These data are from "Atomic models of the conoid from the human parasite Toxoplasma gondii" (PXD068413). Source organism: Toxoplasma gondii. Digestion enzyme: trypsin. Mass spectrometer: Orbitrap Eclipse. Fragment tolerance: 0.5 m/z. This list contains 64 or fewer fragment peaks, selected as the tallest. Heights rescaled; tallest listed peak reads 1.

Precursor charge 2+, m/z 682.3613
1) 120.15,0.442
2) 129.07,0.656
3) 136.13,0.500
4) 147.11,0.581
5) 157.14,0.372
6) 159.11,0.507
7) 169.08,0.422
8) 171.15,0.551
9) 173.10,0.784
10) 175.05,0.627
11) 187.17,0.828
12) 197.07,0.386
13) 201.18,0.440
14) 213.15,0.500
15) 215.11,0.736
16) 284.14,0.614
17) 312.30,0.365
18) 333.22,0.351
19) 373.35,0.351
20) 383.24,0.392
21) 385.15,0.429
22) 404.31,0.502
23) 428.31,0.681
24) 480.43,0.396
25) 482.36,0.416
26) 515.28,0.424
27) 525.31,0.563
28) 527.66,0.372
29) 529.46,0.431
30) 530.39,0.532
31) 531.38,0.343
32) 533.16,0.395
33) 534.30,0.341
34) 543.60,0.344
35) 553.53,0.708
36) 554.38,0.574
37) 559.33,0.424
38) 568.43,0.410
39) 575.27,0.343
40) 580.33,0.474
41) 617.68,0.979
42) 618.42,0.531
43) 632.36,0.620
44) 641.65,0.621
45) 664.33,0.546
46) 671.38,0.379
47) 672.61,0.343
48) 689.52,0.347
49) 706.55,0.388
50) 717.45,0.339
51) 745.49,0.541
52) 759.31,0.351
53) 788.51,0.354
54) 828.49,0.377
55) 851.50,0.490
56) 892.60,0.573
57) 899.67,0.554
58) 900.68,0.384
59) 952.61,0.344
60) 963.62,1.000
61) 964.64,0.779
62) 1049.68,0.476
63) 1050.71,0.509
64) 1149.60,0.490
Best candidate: LTSVAM[+15.9949]LVEAADK (firm, 99%)
PTMs: oxidation on M6; Molecular formula: C58H102N14O21S; Monoisotopic mass: 1362.7065 Da; Precursor error: +1.2 ppm; Matched intensity: 27%; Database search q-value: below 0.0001; Precursor neutral mass: 1362.708 Da
Marked peaks: y1 +K (147.11) | y3 +AD (333.22) | y4 +A (404.31) | y5 +E (533.16) | y6 +V (632.36) | y7 +L (745.49) | y8 +M[+15.9949] (892.60) | y9 +A (963.62) | y9 2+ (482.36) | y11 +SV (1149.60) | b2 +LT (215.11) | b4-H2O (383.24) | a2 (187.17) | y7 2+ or a4 (373.35) | y9 isotope (964.64)